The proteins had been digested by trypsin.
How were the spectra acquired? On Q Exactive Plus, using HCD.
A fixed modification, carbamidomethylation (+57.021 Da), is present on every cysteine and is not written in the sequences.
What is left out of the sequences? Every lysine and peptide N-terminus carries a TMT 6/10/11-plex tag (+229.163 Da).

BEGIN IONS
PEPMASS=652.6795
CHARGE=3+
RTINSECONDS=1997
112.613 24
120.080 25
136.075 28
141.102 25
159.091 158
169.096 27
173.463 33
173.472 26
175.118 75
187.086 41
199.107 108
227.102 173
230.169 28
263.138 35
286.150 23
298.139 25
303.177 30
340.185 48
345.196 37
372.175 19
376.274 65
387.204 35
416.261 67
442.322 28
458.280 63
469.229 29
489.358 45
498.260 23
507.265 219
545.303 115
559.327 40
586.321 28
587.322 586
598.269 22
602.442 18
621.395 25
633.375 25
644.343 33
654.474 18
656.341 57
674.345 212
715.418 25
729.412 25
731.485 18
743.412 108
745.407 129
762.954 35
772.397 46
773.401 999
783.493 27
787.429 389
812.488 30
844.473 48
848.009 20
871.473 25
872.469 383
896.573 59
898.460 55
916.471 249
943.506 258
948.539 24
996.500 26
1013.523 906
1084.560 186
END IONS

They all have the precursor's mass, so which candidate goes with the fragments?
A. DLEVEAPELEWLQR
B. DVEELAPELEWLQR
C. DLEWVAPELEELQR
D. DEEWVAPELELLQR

Which one? C, DLEWVAPELEELQR.

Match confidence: 99%
Annotated peaks:
mz,ion
773.401,b(4)
1013.523,y(8)
587.322,b(3)
787.429,y(6)
872.469,b(5)
943.506,b(6)
916.471,y(7)
507.265,y(8)++
674.345,y(5)
1084.560,y(9)
227.102,int PE
159.091,immonium W
745.407,a(4)
545.303,y(4)
199.107,int PE-CO
175.118,y(1)
416.261,y(3)
458.280,b(2)
656.341,y(5)-H2O
898.460,y(7)-H2O
340.185,int PEL
844.473,a(5)
559.327,a(3)
345.196,b(1)
303.177,y(2)
469.229,int PELE
230.169,cleaved tag
169.096,int AP
996.500,y(8)-NH3
141.102,int AP-CO
298.139,int APE
498.260,y(8)-H2O++
286.150,y(2)-NH3
598.269,int PELEE
372.175,int ELE